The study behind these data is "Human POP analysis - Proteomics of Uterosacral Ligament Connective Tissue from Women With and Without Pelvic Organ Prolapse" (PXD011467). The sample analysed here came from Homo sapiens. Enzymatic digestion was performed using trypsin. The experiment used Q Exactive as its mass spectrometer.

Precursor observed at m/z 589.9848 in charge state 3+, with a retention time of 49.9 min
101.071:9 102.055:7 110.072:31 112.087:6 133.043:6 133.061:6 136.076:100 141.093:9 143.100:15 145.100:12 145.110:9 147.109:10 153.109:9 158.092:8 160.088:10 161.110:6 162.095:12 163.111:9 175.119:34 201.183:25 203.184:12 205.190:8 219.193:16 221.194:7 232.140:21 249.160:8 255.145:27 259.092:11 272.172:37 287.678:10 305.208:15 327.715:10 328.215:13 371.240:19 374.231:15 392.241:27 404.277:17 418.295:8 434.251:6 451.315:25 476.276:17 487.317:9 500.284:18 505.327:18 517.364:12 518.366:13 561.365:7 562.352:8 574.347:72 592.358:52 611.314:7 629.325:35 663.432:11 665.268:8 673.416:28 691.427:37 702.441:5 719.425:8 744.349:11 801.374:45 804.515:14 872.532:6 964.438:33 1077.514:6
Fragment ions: 102.055 imm. E, 112.087 imm. R-NH3, 136.076 imm. Y, 158.092 y1-NH3, 175.119 y1, 255.145 y2-NH3, 259.092 int. EE, 272.172 y2, 371.240 y3, 392.241 b1, 487.317 b2-H2O, 500.284 y4, 505.327 b2, 574.347 b3-H2O, 592.358 b3, 611.314 y5-H2O, 629.325 y5, 663.432 a4, 673.416 b4-H2O, 691.427 b4, 744.349 y6, 801.374 y7, 804.515 b5, 964.438 y8, 1077.514 y9
Candidate: (itraq8)-SISVLYGDEEVPR
Estimated confidence: 99%
Could also be: none in contention
Modified residues: an iTRAQ 8-plex tag on the N-terminus
Formula: C71[13C]7H126N19[15N]O26
Mass error: -1.8 ppm
Backbone bonds with an ion: 12 of 12
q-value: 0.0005
Order taken from the database: none